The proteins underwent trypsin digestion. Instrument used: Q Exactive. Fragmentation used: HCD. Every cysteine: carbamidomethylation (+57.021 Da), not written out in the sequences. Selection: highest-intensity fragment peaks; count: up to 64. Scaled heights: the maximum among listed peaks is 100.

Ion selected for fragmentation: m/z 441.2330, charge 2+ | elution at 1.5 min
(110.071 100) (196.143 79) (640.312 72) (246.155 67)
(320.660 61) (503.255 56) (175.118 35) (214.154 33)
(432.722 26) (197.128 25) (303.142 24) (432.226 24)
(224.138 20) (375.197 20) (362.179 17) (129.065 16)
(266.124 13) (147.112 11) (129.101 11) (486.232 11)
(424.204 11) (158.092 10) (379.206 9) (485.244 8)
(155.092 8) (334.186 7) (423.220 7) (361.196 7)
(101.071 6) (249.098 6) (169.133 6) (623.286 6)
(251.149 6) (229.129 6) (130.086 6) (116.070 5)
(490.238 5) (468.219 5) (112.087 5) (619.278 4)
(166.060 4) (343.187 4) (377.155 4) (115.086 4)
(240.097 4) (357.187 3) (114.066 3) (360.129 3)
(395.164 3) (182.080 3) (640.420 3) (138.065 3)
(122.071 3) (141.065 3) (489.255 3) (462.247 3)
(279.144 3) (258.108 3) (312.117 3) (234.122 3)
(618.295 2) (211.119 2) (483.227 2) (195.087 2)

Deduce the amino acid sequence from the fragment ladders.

Neutral precursor mass: 880.451 Da, from m/z 441.2330 at charge 2+.

Reading the y ions from the C-terminus, with water plus a proton (19.018) as the start:
y1 175.118: +156.100 = R
y2 246.155: +71.037 = A
y3 375.197: +129.042 = E
y4 503.255: +128.058 = Q
y5 640.312: +137.057 = H
Going from the last y ion to the whole peptide (MH+): 241.15 = a gap, perhaps L/I + Q

These singly charged ions give only part of the sequence: <241.15>HQEAR.

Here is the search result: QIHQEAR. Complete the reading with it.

- QI: calculated 241.143, observed 241.15
Total: 880.452 Da calculated, 880.451 Da from the precursor.

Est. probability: 99%
Peak assignments: 175.118 y1, 246.155 y2, 375.197 y3, 503.255 y4, 640.312 y5, 320.660 y5 2+, 379.206 b3, 158.092 y1-NH3, 229.129 y2-NH3, 357.187 y3-H2O, 485.244 y4-H2O, 486.232 y4-NH3, 623.286 y5-NH3, 224.138 b2-H2O, 361.196 b3-H2O, 362.179 b3-NH3, 489.255 b4-H2O, 490.238 b4-NH3, 618.295 b5-H2O, 619.278 b5-NH3, 101.071 a1, 214.154 a2, 432.226 precursor-H2O 2+, 432.722 precursor-NH3 2+, 240.097 int QE-H2O, 251.149 int IH, 258.108 int QE, 266.124 int HQ, 377.155 int HQE-H2O, 395.164 int HQE, 110.071 immonium H, 112.087 immonium R-NH3